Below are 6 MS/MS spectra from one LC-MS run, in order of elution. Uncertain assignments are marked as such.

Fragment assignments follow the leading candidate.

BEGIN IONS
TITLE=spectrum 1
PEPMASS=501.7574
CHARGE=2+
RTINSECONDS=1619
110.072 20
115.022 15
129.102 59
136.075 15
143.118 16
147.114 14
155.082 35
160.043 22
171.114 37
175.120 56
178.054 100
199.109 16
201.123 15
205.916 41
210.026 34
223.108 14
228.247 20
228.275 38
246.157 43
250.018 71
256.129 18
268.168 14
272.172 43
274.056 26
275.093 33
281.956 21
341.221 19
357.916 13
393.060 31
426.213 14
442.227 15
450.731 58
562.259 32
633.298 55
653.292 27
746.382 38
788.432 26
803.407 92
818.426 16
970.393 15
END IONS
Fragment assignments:
* 175.12 = y1 +R
* 562.26 = y5
* 633.30 = y6 +A
* 746.38 = y7 +L
* 803.41 = y8 +G
* 450.73 = y9++ +P
* 199.11 = b2 +TP
* 256.13 = b3 +G
* 171.11 = a2
* 268.17 = int PGL
Interpretation: TPGLATNGDR selected as M+1
Assignment confidence: 0.99

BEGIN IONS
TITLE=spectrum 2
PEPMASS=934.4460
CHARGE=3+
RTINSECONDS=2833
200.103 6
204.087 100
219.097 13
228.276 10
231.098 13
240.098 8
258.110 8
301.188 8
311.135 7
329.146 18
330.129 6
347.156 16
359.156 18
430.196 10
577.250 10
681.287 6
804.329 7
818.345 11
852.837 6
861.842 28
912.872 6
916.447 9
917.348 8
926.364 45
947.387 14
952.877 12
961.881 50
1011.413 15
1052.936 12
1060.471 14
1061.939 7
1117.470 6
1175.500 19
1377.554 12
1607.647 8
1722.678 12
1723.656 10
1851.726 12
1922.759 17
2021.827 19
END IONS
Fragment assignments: none
Interpretation: ISANLAEC[+57.0215]IDDEEEM[+15.9949]KDIYKELR selected as M+1
Assignment confidence: 0.30
Competing matches: none of these (0.70)

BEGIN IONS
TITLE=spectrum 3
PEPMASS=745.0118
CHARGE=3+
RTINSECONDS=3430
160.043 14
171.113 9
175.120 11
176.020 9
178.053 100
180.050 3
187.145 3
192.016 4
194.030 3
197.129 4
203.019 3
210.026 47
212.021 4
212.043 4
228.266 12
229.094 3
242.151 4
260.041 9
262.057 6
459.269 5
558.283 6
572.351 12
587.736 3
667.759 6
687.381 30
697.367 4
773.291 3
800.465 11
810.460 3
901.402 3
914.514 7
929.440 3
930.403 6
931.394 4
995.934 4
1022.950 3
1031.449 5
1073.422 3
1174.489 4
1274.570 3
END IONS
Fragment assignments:
* 175.12 = y1 +R
* 459.27 = y4 +NAV
* 572.35 = y5 +L
* 687.38 = y6 +D
* 800.47 = y7 +I
* 914.51 = y8 +N
* 995.93 = y16++
* 1031.45 = y17++ +A
* 171.11 = b2 +GL
* 242.15 = b3 +A
* 558.28 = b5 +C[+57.0215]R
* 930.40 = b8 +PC[+57.0215]D
* 1022.95 = y17-NH3++
Interpretation: GLAC[+57.0215]RPC[+57.0215]DC[+57.0215]NNNIDLNAVR selected as M+1
Assignment confidence: 0.99

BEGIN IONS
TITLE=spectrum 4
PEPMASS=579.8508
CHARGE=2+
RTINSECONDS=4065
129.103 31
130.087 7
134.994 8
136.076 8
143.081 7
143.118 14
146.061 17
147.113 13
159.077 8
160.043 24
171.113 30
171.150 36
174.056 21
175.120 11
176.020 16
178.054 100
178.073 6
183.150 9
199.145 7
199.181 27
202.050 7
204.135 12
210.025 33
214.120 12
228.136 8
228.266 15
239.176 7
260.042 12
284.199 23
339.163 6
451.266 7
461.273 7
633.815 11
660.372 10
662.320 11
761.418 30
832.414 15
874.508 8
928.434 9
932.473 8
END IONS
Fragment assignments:
* 147.11 = y1 +K
* 204.14 = y2 +G
* 461.27 = y5 +SGI
* 660.37 = y8 +GAA
* 761.42 = y9 +T
* 874.51 = y10 +I
* 171.11 = b2 +VA
* 284.20 = b3 +L
* 129.10 = y1-H2O
* 130.09 = y1-NH3
* 143.12 = a2
* 228.14 = int GIG
Interpretation: VALITGAASGIGK selected as M+1
Assignment confidence: 0.99

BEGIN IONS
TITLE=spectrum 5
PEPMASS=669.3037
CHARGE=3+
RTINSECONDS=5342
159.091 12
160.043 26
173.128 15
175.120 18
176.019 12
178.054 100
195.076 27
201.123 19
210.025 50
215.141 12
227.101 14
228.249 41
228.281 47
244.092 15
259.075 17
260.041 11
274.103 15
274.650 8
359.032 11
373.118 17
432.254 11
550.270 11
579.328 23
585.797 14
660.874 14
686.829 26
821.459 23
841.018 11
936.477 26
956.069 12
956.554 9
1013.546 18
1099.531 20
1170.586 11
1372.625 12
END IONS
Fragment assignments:
* 432.25 = y3 +ERK
* 579.33 = y4 +F
* 821.46 = y6 +EL
* 936.48 = y7 +D
* 1099.53 = y8 +Y
* 550.27 = y8++
* 1170.59 = y9 +A
* 585.80 = y9++
* 1372.63 = y11 +SD
* 686.83 = y11++
* 259.08 = b2-H2O
* 373.12 = b3-H2O
* 274.10 = int SDA
Interpretation: EM[+15.9949]NEISDAYDELFERK selected as M+1
Assignment confidence: 0.90

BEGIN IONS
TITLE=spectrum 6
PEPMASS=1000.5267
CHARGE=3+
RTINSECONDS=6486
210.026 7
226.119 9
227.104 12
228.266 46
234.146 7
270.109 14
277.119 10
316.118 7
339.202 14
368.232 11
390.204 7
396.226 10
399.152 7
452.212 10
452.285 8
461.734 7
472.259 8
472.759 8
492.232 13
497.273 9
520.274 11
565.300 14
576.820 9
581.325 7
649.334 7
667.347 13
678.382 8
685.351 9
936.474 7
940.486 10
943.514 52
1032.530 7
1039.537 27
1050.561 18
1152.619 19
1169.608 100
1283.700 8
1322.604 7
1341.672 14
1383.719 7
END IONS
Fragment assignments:
* 234.15 = y2 +SK
* 492.23 = y4 +EE
* 943.51 = y8
* 472.26 = y8++
* 1169.61 = y10 +PE
* 1383.72 = y12 +TL
* 396.23 = b4
* 497.27 = b5 +T
* 685.35 = b7 +ST
* 940.49 = b10 +PTG
* 1039.54 = b11 +V
* 1152.62 = b12 +L
* 667.35 = b7-H2O
* 368.23 = a4
* 226.12 = int PQ
* 227.10 = int PE
* 277.12 = int FE
* 339.20 = int PQL
* 390.20 = int LFE
* 452.21 = int PEPQ
* 452.29 = int PQLI
* 565.30 = int PEPQL
* 678.38 = int PEPQLI
* 472.76 = y8++ 13C
Interpretation: APNITSTPTGVLFEGETLPEPQLIEESK selected as M+2
Assignment confidence: 0.90

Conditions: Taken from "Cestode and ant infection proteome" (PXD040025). Origin (species): Temnothorax nylanderi. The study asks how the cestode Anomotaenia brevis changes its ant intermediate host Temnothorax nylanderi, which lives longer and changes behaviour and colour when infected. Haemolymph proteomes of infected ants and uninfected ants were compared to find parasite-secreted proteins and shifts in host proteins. Haemolymph in ammonium bicarbonate, reduced (DTT), alkylated (iodoacetamide), LysC/trypsin digested, C18 StageTip; nanoLC 50 cm C18, 90 min gradient, Orbitrap Exploris 480 Top20 DDA with HCD. enzyme=trypsin. MS2 fragmentation method: HCD.